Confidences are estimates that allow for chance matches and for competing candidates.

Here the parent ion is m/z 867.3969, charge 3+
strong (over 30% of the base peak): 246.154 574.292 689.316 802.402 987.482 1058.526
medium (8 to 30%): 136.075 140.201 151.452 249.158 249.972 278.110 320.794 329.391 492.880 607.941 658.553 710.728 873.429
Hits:
* IYDDDFFQNLDGVANALDNVDAR (prob. 90%)
Calculated mass: 2599.1827 Da
Mass error: -5.3 ppm
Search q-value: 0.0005
Protein match: Ubiquitin-like modifier-activating enzyme 1 (UBA1, P22314)
Observed mass: 2599.169 Da
Peak identities:
m/z 246.15: y2
m/z 802.40: y7
m/z 574.29: y5
m/z 987.48: y9
m/z 689.32: y6
m/z 1058.53: y10
m/z 249.16: a2
m/z 873.43: y8
m/z 136.08: immonium Y

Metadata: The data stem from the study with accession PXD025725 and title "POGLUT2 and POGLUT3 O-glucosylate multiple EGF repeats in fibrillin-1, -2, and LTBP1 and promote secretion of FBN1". Taxonomy: Homo sapiens. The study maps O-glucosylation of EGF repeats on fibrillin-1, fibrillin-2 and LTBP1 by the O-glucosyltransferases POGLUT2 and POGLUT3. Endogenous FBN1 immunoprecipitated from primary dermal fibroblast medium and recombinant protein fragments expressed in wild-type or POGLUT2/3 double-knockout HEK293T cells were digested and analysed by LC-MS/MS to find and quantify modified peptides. Peptides were produced with trypsin as the protease. Tandem mass spectra were obtained on Q Exactive by means of HCD fragmentation.